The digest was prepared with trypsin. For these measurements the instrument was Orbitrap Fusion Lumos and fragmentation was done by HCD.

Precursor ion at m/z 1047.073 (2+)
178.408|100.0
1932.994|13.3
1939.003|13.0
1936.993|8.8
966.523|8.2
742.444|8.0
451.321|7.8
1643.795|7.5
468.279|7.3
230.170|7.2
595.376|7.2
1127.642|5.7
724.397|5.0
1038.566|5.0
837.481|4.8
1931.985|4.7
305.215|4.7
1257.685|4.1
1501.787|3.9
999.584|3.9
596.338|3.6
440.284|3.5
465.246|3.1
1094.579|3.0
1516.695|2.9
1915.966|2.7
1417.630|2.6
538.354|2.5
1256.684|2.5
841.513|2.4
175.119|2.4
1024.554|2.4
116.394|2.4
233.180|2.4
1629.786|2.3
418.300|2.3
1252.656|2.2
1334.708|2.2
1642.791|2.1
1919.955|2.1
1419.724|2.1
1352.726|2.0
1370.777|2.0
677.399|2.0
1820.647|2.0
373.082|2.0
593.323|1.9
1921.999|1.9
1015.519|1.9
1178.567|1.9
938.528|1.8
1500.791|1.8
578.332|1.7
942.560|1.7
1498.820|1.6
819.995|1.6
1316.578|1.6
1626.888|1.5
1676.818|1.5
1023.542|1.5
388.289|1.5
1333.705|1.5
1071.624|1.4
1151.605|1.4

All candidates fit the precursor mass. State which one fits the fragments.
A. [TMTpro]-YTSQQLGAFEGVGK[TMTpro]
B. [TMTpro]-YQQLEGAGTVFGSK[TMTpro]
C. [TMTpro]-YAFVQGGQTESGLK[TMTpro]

[TMTpro]-YQQLEGAGTVFGSK[TMTpro], listed as B. b and y ions with a match: 2 for A, 18 for B and 3 for C.

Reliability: 90%
Interpreted peaks: 451.321: y1+, 538.354: y2+, 595.376: y3+, 742.444: y4+, 841.513: y5+, 942.560: y6+, 999.584: y7+, 1127.642: y9+, 1256.684: y10+, 468.279: b1+, 596.338: b2+, 724.397: b3+, 837.481: b4+, 966.523: b5+, 1023.542: b6+, 1094.579: b7+, 1151.605: b8+, 1252.656: b9+, 578.332: b2-H2O+, 1333.705: b10-H2O+, 440.284: a1+, 938.528: a5+, 1038.566: precursor-NH3++, 305.215: tag ion, 1334.708: b10-H2O+ iso1